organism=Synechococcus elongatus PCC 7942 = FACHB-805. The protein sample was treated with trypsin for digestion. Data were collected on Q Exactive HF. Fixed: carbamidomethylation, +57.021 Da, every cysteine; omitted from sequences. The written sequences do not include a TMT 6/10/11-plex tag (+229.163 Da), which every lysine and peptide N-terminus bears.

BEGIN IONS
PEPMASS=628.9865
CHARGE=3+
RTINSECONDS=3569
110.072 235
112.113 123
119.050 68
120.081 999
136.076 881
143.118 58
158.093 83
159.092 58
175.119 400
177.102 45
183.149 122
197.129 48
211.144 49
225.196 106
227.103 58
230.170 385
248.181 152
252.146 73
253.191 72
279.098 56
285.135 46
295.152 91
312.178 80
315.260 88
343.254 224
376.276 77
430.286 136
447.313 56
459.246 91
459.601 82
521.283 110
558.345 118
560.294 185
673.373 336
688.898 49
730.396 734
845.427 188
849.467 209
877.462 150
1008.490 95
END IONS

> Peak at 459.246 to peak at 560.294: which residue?
Difference 101.048, in line with threonine (T) (residue mass 101.048).

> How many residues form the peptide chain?
14 amino acid residues.

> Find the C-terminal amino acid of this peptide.
Arginine (R)

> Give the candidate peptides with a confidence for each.
LSQDGFYDGLTFHR (0.99)

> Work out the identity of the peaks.
110.072  Imm-H
120.081  Imm-F
136.076  Imm-Y
158.093  y1-NH3+
175.119  y1+
230.170  intact tag
279.098  int(YD)
285.135  int(FH)
295.152  y2-NH3+
312.178  y2+
315.260  a1+
343.254  b1+
430.286  b2+
459.246  y3+
558.345  b3+
560.294  y4+
673.373  b4+
730.396  b5+
845.427  y7+
849.467  a6+
877.462  b6+
1008.490  y8+

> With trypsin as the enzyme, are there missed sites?
No missed cleavages.

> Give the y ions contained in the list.
y1, y2, y3, y4, y7 and y8.